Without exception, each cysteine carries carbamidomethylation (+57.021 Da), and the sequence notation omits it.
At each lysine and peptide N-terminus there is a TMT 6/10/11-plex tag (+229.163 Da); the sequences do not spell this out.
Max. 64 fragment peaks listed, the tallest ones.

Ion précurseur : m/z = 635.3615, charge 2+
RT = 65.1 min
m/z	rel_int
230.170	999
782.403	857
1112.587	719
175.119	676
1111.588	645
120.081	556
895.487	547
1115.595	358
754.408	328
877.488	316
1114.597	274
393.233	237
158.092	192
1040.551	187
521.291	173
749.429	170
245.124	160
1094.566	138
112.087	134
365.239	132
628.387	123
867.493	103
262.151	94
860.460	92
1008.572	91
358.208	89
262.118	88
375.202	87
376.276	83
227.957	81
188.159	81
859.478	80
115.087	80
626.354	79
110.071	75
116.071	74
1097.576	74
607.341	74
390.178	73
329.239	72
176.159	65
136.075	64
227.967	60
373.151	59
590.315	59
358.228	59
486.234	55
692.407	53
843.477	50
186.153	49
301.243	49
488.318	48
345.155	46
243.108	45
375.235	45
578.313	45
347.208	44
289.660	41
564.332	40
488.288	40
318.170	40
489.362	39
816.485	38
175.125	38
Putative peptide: YQGGFLLSR (confidence 99%)
PTMs: only the fixed ones | Formula: C56[13C]4H93N14[15N]O15 | Mass error: +0.3 ppm | Share of listed intensity explained: 62% | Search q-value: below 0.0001 | Precursor neutral mass: 1268.708 Da | Order not shown by the fragments: G4-F5
Fragment ions: whole tag = 230.170; b5 = 782.403; y1 = 175.119; imm F = 120.081; b6 = 895.487; a5 = 754.408; y8 = 877.488; b1 = 393.233; y1-NH3 = 158.092; b2 = 521.291; y7 = 749.429; y2-NH3 = 245.124; imm R-NH3 = 112.087; a1 = 365.239; a6 = 867.493; y2 = 262.151; y8-NH3 = 860.460; b7 = 1008.572; y3-NH3 = 358.208; GGF internal = 262.118; GGFL internal = 375.202; y8-H2O = 859.478; precursor-H2O 2+ = 626.354; QGGF internal = 390.178; imm Y = 136.075; y6 = 692.407; y4 = 488.318; QGG internal = 243.108; y3 = 375.235; b3 = 578.313

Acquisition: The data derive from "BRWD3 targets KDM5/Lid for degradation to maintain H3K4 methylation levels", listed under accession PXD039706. Biological source: Drosophila melanogaster. Sample conditions: material: embryos; time: 18-24 h after egg laying; extract: anti-HA immunoprecipitation; mixed conditions: BRWD3-HA IP and Oregon-R control IP, 3 replicates each. Proteins were cut into peptides with trypsin. Fragmentation was carried out by HCD, with Orbitrap Fusion as the instrument.